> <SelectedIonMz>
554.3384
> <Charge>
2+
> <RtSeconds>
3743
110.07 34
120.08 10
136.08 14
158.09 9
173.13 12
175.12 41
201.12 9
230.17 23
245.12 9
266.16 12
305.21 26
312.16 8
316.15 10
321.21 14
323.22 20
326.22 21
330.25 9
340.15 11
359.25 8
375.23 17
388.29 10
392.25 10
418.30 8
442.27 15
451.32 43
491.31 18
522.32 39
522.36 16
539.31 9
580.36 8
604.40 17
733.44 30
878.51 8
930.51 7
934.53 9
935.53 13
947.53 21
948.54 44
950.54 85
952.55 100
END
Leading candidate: (tmtpro)-SVIELSR [0.50] or (tmtpro)-SVIEISR [0.50]
The sequence fits with Ile and with Leu.
What each peak is for the first candidate: 158.09 (y1-NH3) | 175.12 (y1) | 245.12 (y2-NH3) | 305.21 (tag ion) | 375.23 (y3) | 392.25 (b1) | 491.31 (b2) | 604.40 (b3) | 733.44 (b4)

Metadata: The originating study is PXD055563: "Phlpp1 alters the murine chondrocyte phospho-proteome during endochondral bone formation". The origin of the sample is Mus musculus. Sample conditions: material: chondrocytes; extract: total protein (unenriched); fraction: 03. Proteins were proteolysed with trypsin. Which instrument? Orbitrap Fusion Lumos.